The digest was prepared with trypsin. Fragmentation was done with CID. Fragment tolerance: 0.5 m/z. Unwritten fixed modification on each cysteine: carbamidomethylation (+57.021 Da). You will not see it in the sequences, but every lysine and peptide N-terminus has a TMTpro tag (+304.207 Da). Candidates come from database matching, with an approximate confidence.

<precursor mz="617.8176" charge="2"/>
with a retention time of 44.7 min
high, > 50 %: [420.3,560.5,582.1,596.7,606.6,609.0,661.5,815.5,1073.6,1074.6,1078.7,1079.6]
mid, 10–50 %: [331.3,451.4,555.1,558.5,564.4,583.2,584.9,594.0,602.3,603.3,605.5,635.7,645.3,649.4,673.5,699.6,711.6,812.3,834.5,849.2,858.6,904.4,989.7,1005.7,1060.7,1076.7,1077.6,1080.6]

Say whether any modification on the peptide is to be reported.
Nope.

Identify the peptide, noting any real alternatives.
{"DYFQMAR": 0.95}

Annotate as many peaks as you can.
815.5 -> y6, 420.3 -> b1, 609.0 -> p-H2O++, 1060.7 -> b6, 858.6 -> b4, 989.7 -> b5